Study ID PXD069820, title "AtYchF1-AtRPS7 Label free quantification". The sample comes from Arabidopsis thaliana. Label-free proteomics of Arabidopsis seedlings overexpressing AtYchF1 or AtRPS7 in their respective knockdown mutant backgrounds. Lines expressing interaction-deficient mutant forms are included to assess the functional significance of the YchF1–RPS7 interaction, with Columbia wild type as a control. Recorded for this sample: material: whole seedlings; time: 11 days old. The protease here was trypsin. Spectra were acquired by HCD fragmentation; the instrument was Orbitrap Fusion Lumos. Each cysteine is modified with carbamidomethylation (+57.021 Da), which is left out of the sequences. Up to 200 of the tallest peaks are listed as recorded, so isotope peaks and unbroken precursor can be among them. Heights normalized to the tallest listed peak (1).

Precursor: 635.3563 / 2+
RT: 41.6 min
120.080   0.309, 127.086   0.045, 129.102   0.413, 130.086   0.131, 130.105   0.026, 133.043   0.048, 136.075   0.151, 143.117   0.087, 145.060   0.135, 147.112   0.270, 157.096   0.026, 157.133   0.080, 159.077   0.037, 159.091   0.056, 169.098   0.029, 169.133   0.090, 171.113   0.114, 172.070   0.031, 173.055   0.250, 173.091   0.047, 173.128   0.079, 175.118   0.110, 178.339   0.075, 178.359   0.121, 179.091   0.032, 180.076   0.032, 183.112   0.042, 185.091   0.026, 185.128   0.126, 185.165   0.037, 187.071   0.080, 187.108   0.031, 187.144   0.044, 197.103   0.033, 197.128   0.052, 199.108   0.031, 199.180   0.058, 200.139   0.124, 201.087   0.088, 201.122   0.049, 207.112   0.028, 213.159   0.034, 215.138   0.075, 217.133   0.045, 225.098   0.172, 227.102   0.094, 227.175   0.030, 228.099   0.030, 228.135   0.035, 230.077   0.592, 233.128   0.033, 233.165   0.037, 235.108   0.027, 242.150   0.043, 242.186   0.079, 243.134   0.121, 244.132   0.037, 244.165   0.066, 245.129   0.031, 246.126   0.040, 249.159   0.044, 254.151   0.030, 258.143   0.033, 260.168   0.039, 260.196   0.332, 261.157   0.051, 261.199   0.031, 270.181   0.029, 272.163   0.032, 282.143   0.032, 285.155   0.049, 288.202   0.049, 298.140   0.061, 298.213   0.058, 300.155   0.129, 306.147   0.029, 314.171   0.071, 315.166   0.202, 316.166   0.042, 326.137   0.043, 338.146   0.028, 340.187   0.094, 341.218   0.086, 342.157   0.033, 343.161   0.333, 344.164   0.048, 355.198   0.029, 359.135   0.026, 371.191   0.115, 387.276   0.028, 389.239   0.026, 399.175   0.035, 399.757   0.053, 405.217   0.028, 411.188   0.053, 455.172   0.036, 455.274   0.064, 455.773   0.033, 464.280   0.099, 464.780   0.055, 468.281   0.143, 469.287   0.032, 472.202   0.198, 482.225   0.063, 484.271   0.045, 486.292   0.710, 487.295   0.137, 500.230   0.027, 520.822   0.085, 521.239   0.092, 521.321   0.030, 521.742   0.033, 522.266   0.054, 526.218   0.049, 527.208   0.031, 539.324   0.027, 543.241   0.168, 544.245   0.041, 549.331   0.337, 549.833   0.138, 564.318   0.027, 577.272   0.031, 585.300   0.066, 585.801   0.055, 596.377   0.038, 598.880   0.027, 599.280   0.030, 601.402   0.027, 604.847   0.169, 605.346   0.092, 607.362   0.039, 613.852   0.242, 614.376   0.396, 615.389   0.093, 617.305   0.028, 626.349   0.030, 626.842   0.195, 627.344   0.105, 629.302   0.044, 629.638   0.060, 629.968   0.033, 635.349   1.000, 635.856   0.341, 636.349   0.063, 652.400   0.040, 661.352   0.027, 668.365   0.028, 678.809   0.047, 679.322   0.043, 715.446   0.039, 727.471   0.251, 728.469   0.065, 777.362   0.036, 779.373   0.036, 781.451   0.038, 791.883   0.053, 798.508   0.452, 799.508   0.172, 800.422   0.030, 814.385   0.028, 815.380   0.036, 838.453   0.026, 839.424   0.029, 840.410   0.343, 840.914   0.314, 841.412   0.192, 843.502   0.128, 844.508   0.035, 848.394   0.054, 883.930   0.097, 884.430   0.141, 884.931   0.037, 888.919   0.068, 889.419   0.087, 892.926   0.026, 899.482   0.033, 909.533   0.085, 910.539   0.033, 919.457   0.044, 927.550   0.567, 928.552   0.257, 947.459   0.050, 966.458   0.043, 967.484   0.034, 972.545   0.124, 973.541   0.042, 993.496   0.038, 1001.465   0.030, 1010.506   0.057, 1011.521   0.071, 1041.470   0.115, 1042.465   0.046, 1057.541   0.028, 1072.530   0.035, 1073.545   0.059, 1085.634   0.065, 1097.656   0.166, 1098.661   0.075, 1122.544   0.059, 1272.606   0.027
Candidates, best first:
1. (+43.01)-EGLEALKPELK [90%]
PTMs: carbamylation on the N-terminus
Monoisotopic mass: 1268.6976 Da
Error: +0.3 ppm
Intensity explained: 48%
Backbone bonds with an ion: 9 of 10
Measured neutral mass: 1268.698 Da
Fragment assignments: y1-H2O+ (129.102); y1-NH3+ (130.086); y1-H2O+ 13C (130.105); internal GL-CO (143.117); a1+ (145.060); y1+ (147.112); internal AL-CO (157.133); internal GL (171.113); b1+ (173.055); internal EA-CO (173.091); internal AL (185.128); internal PE-CO (199.108); internal EA (201.087); internal LE-CO (215.138); internal PE (227.102); b2+ (230.077); y2-H2O+ (242.186); internal LE (243.134); y2+ (260.196); y2+ 13C (261.199); internal GLE-H2O (282.143); internal GLE (300.155); internal LEA (314.171); a3+ (315.166); internal PEL (340.187); b3+ (343.161); b3+ 13C (344.164); internal KPE (355.198); internal GLEA (371.191); y3+ (389.239); y7++ (399.757); y8-H2O++ (455.274); y8-H2O++ 13C (455.773); y8++ (464.280); y8++ 13C (464.780); y4-H2O+ (468.281); y4-H2O+ 13C (469.287); b4+ (472.202); y4+ (486.292); y4+ 13C (487.295); y9++ (520.822); y9++ 13C (521.321); b5+ (543.241); b5+ 13C (544.245); y10++ (549.331); y10++ 13C (549.833); y5-H2O+ (596.377); precursor-H2O++ (626.349); precursor-NH3++ (626.842); precursor-NH3++ 13C (627.344); y6+ (727.471); y6+ 13C (728.469); y7+ (798.508); y7+ 13C (799.508); y8-H2O+ (909.533); y8-H2O+ 13C (910.539); y8+ (927.550); y8+ 13C (928.552); b9-NH3+ (993.496); b9+ (1010.506); y10+ (1097.656); y10+ 13C (1098.661)